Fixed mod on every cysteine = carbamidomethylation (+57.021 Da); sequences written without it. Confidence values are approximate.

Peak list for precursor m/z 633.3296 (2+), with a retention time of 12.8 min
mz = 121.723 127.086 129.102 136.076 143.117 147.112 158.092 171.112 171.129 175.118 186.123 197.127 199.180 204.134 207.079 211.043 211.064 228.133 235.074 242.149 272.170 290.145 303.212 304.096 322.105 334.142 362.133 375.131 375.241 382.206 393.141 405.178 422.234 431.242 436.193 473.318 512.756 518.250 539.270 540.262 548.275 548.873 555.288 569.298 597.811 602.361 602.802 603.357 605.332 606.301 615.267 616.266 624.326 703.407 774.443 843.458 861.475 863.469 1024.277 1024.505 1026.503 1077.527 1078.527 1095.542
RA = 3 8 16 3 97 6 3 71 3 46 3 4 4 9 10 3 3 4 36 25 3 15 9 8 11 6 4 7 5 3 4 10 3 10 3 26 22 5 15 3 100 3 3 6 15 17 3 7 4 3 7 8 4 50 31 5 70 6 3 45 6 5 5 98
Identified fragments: 175.12 -> y1, 303.21 -> y2, 473.32 -> y4, 602.36 -> y5, 703.41 -> y6, 774.44 -> y7, 861.48 -> y8, 431.24 -> y8(2+), 1024.51 -> y9, 512.76 -> y9(2+), 1095.54 -> y10, 548.28 -> y10(2+), 597.81 -> y11(2+), 171.11 -> b2, 242.15 -> b3, 405.18 -> b4, 158.09 -> y1-17, 843.46 -> y8-18, 422.23 -> y8-18(2+), 1077.53 -> y10-18, 539.27 -> y10-18(2+), 143.12 -> a2, 624.33 -> parent-18(2+), 207.08 -> int AM(+31.99)-28, 235.07 -> int AM(+31.99), 304.10 -> int AM(+31.99)S-18, 322.11 -> int AM(+31.99)S, 334.14 -> int VAM(+31.99), 393.14 -> int AM(+31.99)SA, 1078.53 -> y10-18+i
Proposed peptide: AVAM(+31.99)SATEGLKR 90%
Modifications: dioxidation on M4 | Chemical formula: C51H92N16O19S | Calculated monoisotopic mass: 1264.6445 Da | Error: +0.1 ppm | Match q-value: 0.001 | Taxon: Arabidopsis thaliana | Measured neutral mass: 1264.645 Da | Order taken from the database: G9-L10

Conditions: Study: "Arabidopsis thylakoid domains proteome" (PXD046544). The sample was obtained from Arabidopsis thaliana. Experimental condition: strain: Col-0; genotype: wild type; material: thylakoid stroma lamellae fraction. Cleavage enzyme: trypsin. Spectra were acquired by HCD fragmentation; the instrument was Q Exactive.